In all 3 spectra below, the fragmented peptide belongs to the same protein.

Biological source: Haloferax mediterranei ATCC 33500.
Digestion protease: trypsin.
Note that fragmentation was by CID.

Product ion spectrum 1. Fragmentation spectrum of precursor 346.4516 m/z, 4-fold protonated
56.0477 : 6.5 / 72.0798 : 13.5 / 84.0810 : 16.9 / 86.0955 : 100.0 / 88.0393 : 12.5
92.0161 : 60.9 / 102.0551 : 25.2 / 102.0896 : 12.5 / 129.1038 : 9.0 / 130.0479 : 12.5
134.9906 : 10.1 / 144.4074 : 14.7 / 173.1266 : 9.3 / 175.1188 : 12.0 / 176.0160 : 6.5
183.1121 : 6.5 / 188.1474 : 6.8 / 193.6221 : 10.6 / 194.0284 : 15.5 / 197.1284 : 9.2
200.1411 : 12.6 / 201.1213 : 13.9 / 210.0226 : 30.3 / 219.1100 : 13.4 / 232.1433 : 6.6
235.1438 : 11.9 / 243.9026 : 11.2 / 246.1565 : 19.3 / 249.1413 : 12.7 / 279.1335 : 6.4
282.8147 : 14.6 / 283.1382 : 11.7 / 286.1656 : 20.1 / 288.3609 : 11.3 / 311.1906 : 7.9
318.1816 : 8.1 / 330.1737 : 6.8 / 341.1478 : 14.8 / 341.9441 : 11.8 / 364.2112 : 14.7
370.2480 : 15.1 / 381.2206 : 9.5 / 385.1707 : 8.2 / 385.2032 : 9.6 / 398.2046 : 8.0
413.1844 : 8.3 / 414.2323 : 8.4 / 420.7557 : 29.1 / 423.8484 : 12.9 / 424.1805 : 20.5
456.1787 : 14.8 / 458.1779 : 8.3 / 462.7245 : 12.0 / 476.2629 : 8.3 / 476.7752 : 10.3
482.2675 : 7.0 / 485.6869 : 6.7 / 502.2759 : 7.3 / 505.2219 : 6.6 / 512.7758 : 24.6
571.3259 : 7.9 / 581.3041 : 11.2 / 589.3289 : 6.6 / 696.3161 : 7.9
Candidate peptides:
* GKDLELRPDLAR, 90%
Interpreted peaks:
Imm-K-17: 84.0810
Imm-L/I: 86.0955
Imm-D: 88.0393
Imm-E: 102.0551
y1: 175.1188
y2: 246.1565
b3-18: 283.1382
y5^2: 286.1656
parent-18^4: 341.9441
y6^2: 364.2112
b4: 414.2323
y7^2: 420.7557
y8-18^2: 476.2629
b9^2: 512.7758
y5: 571.3259

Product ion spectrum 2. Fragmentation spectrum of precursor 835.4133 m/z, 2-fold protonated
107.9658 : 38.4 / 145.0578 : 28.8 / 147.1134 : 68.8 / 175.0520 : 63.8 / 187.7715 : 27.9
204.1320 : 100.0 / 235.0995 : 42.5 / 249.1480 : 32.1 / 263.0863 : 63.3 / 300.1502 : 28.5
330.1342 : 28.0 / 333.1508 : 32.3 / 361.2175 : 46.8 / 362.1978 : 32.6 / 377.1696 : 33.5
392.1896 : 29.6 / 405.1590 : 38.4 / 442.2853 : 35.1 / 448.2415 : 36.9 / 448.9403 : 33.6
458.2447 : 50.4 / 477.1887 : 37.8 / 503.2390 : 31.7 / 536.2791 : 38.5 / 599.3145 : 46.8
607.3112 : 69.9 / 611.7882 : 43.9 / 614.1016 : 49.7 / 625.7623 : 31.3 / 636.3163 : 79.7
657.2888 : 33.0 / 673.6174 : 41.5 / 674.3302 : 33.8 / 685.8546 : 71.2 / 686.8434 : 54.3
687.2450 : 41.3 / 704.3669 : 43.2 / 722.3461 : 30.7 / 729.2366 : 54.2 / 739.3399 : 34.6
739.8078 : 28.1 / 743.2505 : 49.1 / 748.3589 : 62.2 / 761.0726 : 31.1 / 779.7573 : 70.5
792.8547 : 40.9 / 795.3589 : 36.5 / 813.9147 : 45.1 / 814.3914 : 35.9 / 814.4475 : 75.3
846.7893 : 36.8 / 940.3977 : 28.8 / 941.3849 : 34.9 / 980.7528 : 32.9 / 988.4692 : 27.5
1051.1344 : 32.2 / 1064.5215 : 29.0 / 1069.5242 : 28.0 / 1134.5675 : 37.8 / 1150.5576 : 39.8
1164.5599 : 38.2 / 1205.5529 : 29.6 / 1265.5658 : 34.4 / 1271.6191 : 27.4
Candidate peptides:
* IADVHADLTEVSGSAGK, 90%
Interpreted peaks:
y1: 147.1134
y2: 204.1320
b3: 300.1502
y4: 362.1978
b5: 536.2791
b6: 607.3112
y13^2: 636.3163
y14^2: 685.8546
b7: 722.3461
y12: 1134.5675
y13: 1271.6191

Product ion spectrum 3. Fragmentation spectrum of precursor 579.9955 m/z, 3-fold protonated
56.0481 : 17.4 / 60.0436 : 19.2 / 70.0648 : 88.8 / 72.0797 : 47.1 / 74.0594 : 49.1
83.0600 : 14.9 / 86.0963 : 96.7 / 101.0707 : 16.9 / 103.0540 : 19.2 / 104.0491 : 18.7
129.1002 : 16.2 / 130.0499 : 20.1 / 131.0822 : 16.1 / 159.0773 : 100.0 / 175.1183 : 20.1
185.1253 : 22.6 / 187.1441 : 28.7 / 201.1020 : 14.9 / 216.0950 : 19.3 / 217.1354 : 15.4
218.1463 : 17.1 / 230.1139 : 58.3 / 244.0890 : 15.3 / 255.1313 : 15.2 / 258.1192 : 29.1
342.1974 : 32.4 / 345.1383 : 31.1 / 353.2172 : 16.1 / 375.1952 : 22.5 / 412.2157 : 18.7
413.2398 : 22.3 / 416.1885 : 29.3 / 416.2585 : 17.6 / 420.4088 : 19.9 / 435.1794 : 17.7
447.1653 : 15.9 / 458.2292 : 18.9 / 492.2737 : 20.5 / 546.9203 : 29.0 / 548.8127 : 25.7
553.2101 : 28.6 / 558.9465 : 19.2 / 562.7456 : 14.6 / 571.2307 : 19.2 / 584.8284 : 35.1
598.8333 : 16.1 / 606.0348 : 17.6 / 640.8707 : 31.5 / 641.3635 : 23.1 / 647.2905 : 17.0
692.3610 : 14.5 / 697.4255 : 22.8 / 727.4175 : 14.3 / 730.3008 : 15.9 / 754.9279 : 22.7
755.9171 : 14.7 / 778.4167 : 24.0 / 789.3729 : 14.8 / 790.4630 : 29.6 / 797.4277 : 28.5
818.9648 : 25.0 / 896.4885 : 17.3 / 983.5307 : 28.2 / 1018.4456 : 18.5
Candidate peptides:
* TGADLLAISVGTQHGVAK, 90%
Interpreted peaks:
Imm-S: 60.0436
Imm-V: 72.0797
y1^2: 74.0594
Imm-L/I: 86.0963
Imm-Q: 101.0707
a2: 131.0822
b2: 159.0773
y2: 218.1463
b3: 230.1139
b4: 345.1383
ADLL internal: 413.2398
b5: 458.2292
y10^2: 492.2737
y11^2: 548.8127
y13^2: 640.8707
y14^2: 697.4255
y15^2: 754.9279
y8: 797.4277
y17^2: 818.9648
y9: 896.4885
y10: 983.5307

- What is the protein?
  Fructose-bisphosphate aldolase (fba, I3R4V5).

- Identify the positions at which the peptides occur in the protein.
  TGADLLAISVGTQHGVAK (178-195), GKDLELRPDLAR (196-207), IADVHADLTEVSGSAGK (310-326).

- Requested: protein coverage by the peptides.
  They cover 47 of 336 residues (14%).